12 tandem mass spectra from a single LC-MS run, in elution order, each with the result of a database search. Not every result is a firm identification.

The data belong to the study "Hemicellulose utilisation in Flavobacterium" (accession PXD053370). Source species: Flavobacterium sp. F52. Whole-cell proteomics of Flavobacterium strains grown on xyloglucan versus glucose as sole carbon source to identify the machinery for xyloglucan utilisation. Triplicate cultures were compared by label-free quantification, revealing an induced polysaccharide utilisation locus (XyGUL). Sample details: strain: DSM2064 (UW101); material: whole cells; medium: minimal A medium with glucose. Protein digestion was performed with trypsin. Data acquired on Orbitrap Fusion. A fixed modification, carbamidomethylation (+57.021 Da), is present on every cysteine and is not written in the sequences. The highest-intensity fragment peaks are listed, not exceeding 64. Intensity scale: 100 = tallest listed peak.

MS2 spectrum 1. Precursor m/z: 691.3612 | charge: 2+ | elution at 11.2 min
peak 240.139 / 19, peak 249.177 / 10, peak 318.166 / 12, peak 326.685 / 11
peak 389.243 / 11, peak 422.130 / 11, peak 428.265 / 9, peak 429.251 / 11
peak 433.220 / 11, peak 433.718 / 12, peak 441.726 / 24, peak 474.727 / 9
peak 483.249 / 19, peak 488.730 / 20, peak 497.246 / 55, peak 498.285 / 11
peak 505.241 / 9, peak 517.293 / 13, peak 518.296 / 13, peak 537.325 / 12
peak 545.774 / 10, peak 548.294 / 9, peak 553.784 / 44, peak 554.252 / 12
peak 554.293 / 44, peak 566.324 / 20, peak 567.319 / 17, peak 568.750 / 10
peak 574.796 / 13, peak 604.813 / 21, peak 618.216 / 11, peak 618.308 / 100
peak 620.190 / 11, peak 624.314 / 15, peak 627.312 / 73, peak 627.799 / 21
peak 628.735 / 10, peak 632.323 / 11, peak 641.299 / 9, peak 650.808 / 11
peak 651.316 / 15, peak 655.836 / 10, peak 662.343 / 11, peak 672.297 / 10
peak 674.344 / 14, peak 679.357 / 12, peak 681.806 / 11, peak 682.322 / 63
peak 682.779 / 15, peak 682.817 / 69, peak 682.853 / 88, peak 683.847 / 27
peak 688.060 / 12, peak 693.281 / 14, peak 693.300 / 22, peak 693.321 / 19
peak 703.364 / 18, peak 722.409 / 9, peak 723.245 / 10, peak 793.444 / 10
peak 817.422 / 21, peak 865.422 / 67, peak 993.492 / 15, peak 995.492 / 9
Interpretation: RASLHNADQIEK
Assignment confidence: almost certain, 99%
Other possibilities: -
Formula: C57H96N20O20; Theoretical neutral mass: 1380.7110 Da; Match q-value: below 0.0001
Labelled peaks: 618.308 b11²⁺, 682.853 prec-NH3²⁺, 865.422 b8, 497.246 b9²⁺, 553.784 b10²⁺, 488.730 b9-NH3²⁺, 703.364 y6, 993.492 b9, 517.293 y4, 433.718 b8²⁺+i, 679.357 b6, 433.220 b8²⁺, 662.343 b6-NH3, 632.323 y5, 389.243 y3, 428.265 b4, 548.294 b5-NH3

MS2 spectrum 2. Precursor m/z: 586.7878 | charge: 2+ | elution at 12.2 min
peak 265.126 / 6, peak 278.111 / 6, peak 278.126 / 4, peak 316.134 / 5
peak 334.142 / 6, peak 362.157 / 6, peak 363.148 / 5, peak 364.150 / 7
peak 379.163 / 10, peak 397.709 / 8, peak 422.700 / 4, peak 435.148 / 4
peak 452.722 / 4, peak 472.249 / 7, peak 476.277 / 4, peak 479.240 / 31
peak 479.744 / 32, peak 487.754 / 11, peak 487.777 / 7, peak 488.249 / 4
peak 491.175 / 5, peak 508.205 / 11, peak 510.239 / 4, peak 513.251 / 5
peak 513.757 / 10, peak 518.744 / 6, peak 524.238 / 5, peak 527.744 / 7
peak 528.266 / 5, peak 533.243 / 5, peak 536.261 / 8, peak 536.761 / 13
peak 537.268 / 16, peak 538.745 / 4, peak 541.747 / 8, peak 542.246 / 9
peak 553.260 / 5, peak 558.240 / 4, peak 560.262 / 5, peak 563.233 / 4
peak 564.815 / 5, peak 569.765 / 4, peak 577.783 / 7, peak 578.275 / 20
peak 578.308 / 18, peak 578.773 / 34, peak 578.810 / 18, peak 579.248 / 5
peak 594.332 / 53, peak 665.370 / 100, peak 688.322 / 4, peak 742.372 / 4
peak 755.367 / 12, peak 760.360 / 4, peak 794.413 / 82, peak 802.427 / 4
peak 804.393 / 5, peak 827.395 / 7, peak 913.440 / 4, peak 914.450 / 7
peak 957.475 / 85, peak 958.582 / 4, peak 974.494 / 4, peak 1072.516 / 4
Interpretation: TNYEAYQKR
Assignment confidence: almost certain, 99%
Other possibilities: -
Formula: C51H77N15O17; Theoretical neutral mass: 1171.5622 Da; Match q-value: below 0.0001
Labelled peaks: 665.370 y5, 957.475 y7, 794.413 y6, 594.332 y4, 479.744 y7²⁺+i, 479.240 y7²⁺, 578.275 prec-NH3²⁺, 508.205 b4, 379.163 b3, 397.709 y6²⁺, 536.261 y8²⁺, 577.783 prec-H2O²⁺, 364.150 int YEA, 527.744 y8-NH3²⁺, 278.111 int NY, 491.175 b4-NH3

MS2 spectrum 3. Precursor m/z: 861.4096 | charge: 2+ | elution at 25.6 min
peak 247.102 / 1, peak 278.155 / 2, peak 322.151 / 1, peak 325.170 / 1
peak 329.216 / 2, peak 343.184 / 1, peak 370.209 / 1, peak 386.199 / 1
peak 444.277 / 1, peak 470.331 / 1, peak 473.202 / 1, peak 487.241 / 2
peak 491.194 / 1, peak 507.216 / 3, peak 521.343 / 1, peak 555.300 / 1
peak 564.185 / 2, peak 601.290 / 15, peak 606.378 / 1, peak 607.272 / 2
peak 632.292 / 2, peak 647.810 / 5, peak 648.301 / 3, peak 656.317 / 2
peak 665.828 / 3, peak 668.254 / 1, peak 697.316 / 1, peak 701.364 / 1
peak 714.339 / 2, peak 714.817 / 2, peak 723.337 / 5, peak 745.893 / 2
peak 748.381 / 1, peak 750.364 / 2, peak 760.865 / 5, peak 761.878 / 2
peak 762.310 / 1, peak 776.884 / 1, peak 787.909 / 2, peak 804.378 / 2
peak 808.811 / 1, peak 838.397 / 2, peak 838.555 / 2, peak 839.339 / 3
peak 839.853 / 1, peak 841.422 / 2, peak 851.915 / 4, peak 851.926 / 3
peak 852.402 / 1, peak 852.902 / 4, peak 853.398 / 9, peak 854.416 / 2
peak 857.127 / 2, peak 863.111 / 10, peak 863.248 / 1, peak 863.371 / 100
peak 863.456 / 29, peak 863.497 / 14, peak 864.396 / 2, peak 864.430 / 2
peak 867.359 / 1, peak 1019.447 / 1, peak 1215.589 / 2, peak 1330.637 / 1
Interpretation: AQLDRYPELENDMK
Assignment confidence: highly likely, 90%
Other possibilities: -
Formula: C73H116N20O26S; Theoretical neutral mass: 1720.8090 Da; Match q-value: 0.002; Protein match: Exonuclease (NU08_0090, A0A444W4G6); Location: 167-180
Labelled peaks: 647.810 y10²⁺, 852.902 prec-NH3²⁺, 507.216 y4, 278.155 y2, 761.878 y12²⁺, 487.241 b8²⁺, 714.339 b12-NH3²⁺, 1215.589 b10, 656.317 b11-H2O²⁺, 852.402 prec-H2O²⁺

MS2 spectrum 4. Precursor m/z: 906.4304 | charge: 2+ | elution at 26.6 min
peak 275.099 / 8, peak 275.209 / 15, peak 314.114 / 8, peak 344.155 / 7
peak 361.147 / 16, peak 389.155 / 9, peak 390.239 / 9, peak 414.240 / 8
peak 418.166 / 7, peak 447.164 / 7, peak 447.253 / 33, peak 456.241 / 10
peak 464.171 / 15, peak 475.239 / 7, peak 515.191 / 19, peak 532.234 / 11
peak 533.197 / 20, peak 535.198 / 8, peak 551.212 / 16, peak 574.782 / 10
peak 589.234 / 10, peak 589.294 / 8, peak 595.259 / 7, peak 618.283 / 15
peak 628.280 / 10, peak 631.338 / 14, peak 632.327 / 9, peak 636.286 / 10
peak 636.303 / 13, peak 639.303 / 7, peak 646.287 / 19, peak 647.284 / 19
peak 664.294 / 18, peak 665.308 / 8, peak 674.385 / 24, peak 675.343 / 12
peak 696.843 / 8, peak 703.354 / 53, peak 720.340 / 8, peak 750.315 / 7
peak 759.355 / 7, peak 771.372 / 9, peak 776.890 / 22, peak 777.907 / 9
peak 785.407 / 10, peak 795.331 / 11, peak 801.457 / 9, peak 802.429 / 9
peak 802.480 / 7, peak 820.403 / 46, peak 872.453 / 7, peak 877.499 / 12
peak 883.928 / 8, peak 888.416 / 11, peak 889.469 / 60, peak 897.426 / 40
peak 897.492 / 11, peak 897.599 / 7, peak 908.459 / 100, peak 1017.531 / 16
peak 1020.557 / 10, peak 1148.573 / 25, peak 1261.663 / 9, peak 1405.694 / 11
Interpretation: GDSFGSIMQSQNIGDKK
Assignment confidence: almost certain, 99%
Other possibilities: -
Formula: C75H122N22O28S; Theoretical neutral mass: 1810.8520 Da; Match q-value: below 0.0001
Labelled peaks: 889.469 y8, 703.354 y13²⁺, 820.403 y15²⁺, 897.426 prec-H2O²⁺, 447.253 y4, 1148.573 y10, 674.385 y6, 776.890 y14²⁺, 533.197 b6-H2O, 646.287 b7-H2O, 664.294 b7, 1017.531 y9, 551.212 b6, 275.209 y2, 464.171 b5, 631.338 y11²⁺, 795.331 b8, 1405.694 y13, 574.782 y10²⁺, 785.407 y7-NH3, 802.429 y7, 390.239 y3, 1261.663 y11, 872.453 y8-NH3, 344.155 int QSQ

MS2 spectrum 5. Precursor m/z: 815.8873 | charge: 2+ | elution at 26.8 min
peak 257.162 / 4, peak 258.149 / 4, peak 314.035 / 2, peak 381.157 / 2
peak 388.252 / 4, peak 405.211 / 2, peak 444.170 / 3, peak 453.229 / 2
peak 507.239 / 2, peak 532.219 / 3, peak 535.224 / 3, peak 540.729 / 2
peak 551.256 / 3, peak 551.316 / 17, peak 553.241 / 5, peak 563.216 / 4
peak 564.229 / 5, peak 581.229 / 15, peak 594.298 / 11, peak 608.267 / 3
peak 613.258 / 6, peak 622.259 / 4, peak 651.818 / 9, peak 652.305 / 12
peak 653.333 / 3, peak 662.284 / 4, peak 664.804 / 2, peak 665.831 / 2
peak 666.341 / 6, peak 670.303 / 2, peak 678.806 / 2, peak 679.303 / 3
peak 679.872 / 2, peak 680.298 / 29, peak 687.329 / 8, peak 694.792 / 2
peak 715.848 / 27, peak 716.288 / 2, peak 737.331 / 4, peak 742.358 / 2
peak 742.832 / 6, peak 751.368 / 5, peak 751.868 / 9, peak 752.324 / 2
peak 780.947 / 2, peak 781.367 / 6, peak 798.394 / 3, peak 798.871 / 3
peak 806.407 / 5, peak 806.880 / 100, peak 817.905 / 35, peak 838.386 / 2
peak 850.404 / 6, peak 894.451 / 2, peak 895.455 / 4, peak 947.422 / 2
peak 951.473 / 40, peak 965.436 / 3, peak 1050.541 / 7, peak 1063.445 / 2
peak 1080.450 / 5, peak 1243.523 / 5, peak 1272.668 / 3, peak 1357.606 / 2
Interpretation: EAGADHVGLDDYLQK
Assignment confidence: almost certain, 99%
Other possibilities: -
Formula: C70H107N19O26; Theoretical neutral mass: 1629.7635 Da; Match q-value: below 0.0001; Protein match: Large ribosomal subunit protein uL1 (rplA, A0A1G5K826); Location: 89-103
Labelled peaks: 806.880 prec-H2O²⁺, 951.473 y8, 680.298 b7, 715.848 y13²⁺, 551.316 y4, 581.229 b6, 652.305 a7, 594.298 y10²⁺, 651.818 y11²⁺, 687.329 y12²⁺, 1050.541 y9, 742.832 b14²⁺, 781.367 y6, 850.404 b9, 666.341 y5, 613.258 b12-H2O²⁺, 1080.450 b11, 751.368 y14²⁺, 1243.523 b12, 563.216 b6-H2O, 257.162 y2-H2O, 258.149 y2-NH3, 737.331 b8, 622.259 b12²⁺, 662.284 b7-H2O, 388.252 y3, 679.303 b13²⁺+i, 444.170 b5, 965.436 b10, 678.806 b13²⁺, 540.729 b11²⁺, 405.211 int YLQ, 947.422 b10-H2O, 894.451 y7, 742.358 y14-H2O²⁺

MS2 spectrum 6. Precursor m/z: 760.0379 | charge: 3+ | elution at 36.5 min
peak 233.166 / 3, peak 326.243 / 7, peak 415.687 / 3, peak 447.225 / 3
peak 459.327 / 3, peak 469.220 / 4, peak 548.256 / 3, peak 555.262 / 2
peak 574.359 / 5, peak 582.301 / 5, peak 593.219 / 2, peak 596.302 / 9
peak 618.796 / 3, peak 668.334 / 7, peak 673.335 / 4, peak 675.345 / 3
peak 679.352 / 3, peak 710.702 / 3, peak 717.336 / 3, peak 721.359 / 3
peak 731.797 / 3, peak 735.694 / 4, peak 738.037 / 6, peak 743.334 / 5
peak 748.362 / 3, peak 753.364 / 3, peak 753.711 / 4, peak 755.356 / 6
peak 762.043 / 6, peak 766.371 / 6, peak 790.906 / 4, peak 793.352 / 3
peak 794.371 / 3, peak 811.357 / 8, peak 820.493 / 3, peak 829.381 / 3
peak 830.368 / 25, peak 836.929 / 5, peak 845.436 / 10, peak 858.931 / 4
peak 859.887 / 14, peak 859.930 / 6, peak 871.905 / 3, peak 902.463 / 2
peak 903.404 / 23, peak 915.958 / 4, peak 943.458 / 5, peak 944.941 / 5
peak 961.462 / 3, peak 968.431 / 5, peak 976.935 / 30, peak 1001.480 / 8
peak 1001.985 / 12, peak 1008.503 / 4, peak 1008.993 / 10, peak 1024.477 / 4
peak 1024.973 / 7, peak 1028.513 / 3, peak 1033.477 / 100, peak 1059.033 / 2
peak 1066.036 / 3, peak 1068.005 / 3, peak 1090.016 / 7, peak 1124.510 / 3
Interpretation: VILFSPHPDDDVISM[+15.9949]GGTFSK
Assignment confidence: almost certain, 99%
Other possibilities: -
Formula: C102H156N24O33S; Theoretical neutral mass: 2277.0987 Da; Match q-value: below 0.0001
Labelled peaks: 1033.477 y19²⁺, 976.935 y18²⁺, 830.368 y8, 903.404 y17²⁺, 859.887 y16²⁺, 1001.985 y19-CH4SO²⁺+i, 596.302 y6, 1001.480 y19-CH4SO²⁺, 811.357 y15²⁺, 1024.973 y19-NH3²⁺, 1090.016 y20²⁺, 668.334 b12²⁺, 326.243 b3, 766.371 y8-CH4SO, 943.458 y9, 743.334 y7, 968.431 y18-NH3²⁺, 944.941 y18-CH4SO²⁺, 1024.477 y19-H2O²⁺, 469.220 int FSPH, 415.687 y8²⁺, 618.796 b11²⁺, 447.225 int VISM[+15.9949]

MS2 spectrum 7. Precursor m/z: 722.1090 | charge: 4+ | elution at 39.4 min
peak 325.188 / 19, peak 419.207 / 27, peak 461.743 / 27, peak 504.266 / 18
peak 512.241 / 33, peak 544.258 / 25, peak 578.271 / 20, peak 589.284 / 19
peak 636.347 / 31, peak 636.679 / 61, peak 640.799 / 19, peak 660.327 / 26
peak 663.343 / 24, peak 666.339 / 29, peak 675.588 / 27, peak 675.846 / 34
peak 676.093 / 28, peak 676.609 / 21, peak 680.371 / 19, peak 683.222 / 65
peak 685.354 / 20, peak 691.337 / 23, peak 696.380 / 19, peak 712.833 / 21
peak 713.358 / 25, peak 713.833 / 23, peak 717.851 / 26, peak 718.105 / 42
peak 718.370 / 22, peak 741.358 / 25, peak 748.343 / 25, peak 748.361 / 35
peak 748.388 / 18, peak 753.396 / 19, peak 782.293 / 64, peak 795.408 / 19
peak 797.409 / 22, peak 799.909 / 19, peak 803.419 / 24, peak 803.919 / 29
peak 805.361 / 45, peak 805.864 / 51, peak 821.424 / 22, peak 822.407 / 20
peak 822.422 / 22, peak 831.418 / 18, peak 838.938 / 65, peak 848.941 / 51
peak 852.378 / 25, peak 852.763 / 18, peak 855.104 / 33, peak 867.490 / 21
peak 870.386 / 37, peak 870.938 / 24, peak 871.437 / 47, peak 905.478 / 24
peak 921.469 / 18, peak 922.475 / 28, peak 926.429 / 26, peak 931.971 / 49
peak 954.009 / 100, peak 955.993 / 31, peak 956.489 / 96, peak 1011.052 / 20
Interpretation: DAHDEDVKLWATNNIAGLTSHLEHAK
Assignment confidence: highly likely, 90%
Other possibilities: -
Formula: C125H193N37O42; Theoretical neutral mass: 2884.4104 Da; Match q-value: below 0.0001
Labelled peaks: 838.938 y16²⁺, 683.222 b6, 782.293 b7, 805.864 b14²⁺+i, 931.971 y17²⁺, 805.361 b14²⁺, 718.105 prec-NH3⁴⁺+i, 512.241 b9²⁺, 803.919 y15²⁺+i, 922.475 y8, 461.743 y8²⁺, 675.588 y24⁴⁺, 717.851 prec-NH3⁴⁺, 748.343 b13²⁺, 803.419 y15²⁺, 822.422 y7+i, 821.424 y7, 640.799 b11²⁺

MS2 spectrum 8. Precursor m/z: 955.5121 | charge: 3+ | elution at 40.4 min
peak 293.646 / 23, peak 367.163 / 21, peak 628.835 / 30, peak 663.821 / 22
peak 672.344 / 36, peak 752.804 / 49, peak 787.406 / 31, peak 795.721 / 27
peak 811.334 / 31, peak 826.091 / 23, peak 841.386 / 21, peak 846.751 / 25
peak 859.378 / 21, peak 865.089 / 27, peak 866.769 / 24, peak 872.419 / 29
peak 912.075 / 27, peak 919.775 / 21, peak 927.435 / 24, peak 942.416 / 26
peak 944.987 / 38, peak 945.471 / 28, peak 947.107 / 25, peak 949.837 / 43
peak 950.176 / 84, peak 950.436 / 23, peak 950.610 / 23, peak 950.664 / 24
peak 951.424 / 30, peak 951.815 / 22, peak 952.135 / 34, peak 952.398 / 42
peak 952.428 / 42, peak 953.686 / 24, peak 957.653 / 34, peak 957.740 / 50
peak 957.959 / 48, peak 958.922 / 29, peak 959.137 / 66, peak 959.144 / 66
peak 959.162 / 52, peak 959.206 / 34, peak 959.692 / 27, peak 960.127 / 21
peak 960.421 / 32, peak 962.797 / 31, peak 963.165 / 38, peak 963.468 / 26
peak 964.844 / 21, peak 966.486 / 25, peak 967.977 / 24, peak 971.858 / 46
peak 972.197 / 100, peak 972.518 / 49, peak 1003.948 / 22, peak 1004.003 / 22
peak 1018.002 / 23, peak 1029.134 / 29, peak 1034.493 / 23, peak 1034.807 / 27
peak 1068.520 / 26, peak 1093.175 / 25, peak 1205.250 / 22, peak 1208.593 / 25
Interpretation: RPIHVISANMHSVMNSIFATPLLTSK
Assignment confidence: about even, 60%
Other possibilities: -
Labelled peaks: 950.176 prec-NH3³⁺+i, 949.837 prec-NH3³⁺, 672.344 b12²⁺, 787.406 b14²⁺, 628.835 b11²⁺, 1018.002 b18²⁺

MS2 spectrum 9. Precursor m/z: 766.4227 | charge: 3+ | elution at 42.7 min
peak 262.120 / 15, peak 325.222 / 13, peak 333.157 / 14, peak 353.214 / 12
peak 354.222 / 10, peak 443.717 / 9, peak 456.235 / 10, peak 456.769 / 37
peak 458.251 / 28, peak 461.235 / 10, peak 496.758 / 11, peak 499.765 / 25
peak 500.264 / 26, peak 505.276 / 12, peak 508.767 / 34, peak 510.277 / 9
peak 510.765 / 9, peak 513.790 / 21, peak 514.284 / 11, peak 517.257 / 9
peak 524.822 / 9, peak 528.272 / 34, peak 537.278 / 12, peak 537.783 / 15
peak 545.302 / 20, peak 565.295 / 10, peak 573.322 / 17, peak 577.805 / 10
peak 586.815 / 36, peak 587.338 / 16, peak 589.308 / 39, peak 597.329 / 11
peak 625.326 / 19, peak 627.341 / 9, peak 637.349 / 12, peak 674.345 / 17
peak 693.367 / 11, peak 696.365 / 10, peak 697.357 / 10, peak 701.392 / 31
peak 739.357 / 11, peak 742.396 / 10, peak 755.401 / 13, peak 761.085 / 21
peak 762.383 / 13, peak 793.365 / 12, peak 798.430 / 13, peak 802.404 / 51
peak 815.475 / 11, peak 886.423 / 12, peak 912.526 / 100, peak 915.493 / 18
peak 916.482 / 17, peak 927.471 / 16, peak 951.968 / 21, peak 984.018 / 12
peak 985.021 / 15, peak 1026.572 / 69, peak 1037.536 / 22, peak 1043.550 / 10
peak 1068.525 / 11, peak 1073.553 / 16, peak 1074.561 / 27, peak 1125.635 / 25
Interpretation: RTSSLEQLTGVVNPLIWEVR
Assignment confidence: almost certain, 99%
Other possibilities: -
Formula: C102H169N29O31; Theoretical neutral mass: 2296.2539 Da; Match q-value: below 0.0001
Labelled peaks: 912.526 y7, 1026.572 y8, 802.404 b7, 589.308 y4, 456.769 y7²⁺, 586.815 b11²⁺, 508.767 b9²⁺, 528.272 b5-NH3, 458.251 b8²⁺, 500.264 b9-NH3²⁺, 1125.635 y9, 499.765 b9-H2O²⁺, 513.790 y8²⁺, 545.302 b5, 915.493 b8, 674.345 b6, 1073.553 b10, 537.783 b10²⁺+i, 798.430 b15²⁺, 537.278 b10²⁺, 505.276 y8-NH3²⁺, 815.475 y6, 693.367 b13²⁺, 577.805 b11-H2O²⁺, 627.341 b12-H2O²⁺

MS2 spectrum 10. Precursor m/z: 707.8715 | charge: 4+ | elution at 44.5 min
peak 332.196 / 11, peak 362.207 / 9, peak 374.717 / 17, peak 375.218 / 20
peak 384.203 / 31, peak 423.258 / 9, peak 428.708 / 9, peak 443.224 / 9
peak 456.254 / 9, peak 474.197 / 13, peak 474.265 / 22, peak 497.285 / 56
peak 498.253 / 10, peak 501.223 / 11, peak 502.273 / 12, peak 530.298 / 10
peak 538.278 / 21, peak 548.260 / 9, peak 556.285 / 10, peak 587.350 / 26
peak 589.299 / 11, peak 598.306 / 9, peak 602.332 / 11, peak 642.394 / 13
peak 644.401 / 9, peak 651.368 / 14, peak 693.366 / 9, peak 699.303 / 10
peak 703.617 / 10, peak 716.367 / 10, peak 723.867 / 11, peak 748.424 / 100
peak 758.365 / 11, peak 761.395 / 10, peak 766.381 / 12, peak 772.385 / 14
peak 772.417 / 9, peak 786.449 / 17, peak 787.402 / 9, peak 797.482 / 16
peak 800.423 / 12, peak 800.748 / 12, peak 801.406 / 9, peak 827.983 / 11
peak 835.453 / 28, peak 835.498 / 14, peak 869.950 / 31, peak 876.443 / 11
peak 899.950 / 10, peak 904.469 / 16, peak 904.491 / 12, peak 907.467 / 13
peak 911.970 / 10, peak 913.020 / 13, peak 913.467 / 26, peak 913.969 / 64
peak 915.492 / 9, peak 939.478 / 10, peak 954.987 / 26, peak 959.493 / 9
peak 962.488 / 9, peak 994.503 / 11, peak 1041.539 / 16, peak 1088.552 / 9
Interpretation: FVHIPGDLDYILHFASPASPIDYLK
Assignment confidence: highly likely, 90%
Other possibilities: -
Formula: C136H198N30O36; Theoretical neutral mass: 2827.4585 Da; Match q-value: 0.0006
Labelled peaks: 748.424 y6, 497.285 b4, 869.950 b15²⁺, 384.203 b3, 835.453 y7, 913.467 b16²⁺, 538.278 y4, 374.717 y6²⁺, 904.469 b16-H2O²⁺, 651.368 b6, 502.273 y9²⁺, 766.381 b7, 994.503 b9, 703.617 prec-NH3⁴⁺, 423.258 y3
Another precursor seems to contribute: AIFTPIAAEFEANEAKIDAELIAAQGK, 4+, precursor 708.62. Ions: 332.196 b3, 474.265 y5, 530.298 b5, 587.350 y6

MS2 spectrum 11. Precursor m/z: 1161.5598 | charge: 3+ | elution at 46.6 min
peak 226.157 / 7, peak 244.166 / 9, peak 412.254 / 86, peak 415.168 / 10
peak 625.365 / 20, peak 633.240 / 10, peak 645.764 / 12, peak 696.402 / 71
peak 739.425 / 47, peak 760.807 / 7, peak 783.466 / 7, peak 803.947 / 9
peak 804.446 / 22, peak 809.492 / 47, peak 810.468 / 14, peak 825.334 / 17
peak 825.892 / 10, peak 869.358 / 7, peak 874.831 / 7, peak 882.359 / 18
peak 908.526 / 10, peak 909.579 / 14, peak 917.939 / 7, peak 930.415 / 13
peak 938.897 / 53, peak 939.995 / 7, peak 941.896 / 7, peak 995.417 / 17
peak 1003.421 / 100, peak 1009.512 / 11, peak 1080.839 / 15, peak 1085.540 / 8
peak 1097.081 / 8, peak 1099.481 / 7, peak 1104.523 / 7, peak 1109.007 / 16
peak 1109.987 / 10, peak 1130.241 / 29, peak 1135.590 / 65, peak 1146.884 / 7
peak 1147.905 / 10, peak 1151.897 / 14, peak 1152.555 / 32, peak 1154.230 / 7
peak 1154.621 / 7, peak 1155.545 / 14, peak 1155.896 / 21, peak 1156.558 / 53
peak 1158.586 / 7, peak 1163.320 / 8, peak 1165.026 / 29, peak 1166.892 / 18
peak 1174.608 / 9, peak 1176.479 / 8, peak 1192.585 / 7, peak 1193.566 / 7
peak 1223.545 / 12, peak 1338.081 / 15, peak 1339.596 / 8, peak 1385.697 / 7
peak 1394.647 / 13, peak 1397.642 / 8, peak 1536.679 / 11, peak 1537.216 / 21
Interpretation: NNWMSDDWKNQTENIEPLLDMVIANVPAPK
Assignment confidence: highly likely, 90%
Other possibilities: -
Formula: C153H236N40O49S2; Theoretical neutral mass: 3481.6646 Da; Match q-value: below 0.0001
Labelled peaks: 1003.421 b16²⁺, 412.254 y4, 696.402 y7, 938.897 b15²⁺, 739.425 y14²⁺, 809.492 y8, 1165.026 b19²⁺, 1155.896 prec-NH3³⁺, 625.365 y6, 882.359 b14²⁺, 825.334 b13²⁺, 1155.545 prec-H2O³⁺, 415.168 b3, 633.240 b5, 244.166 y2, 803.947 y15²⁺, 226.157 y2-H2O, 1154.621 y11, 1099.481 b18-H2O²⁺, 760.807 b12²⁺

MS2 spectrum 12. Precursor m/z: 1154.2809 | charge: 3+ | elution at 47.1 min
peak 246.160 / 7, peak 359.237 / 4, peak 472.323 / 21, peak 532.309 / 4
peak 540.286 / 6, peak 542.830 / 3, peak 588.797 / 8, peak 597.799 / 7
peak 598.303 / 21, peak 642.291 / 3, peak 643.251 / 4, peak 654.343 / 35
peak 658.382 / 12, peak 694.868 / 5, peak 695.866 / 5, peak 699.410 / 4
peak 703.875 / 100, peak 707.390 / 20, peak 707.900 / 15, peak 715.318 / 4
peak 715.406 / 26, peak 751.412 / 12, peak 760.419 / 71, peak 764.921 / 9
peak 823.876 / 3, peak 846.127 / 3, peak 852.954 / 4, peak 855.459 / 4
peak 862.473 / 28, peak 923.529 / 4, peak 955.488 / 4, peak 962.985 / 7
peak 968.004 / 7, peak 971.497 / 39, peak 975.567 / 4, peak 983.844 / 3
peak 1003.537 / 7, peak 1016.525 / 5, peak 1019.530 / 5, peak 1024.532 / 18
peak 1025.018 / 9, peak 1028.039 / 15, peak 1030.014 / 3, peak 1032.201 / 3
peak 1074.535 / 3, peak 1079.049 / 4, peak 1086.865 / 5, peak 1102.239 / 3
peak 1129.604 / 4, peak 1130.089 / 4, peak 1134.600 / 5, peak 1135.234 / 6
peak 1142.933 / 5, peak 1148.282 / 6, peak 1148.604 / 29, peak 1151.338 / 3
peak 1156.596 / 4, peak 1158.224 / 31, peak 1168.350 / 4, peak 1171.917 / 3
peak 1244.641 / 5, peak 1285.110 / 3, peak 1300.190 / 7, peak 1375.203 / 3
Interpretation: HPSESLTILTDLVLPSETNPLNNLFGGELLAR
Assignment confidence: highly likely, 85%
Other possibilities: -
Formula: C154H250N40O50; Theoretical neutral mass: 3459.8249 Da; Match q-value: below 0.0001; Protein match: Acyl-CoA hydrolase (BB050_01620, A0A1G5C2T4); Location: 5-36
Labelled peaks: 703.875 b13²⁺, 760.419 b14²⁺, 971.497 y18²⁺, 654.343 b12²⁺, 1148.604 prec-NH3³⁺, 862.473 y8, 715.406 y7, 472.323 y4, 707.390 y13²⁺, 1024.532 b19²⁺, 1028.039 y19²⁺, 658.382 y6, 751.412 b14-H2O²⁺, 588.797 b11-H2O²⁺, 962.985 y18-NH3²⁺, 597.799 b11²⁺, 1300.190 b24²⁺, 246.160 y2, 1148.282 prec-H2O³⁺, 540.286 b10²⁺, 694.868 b13-H2O²⁺, 1019.530 y19-NH3²⁺, 359.237 y3, 975.567 y9, 1129.604 b21²⁺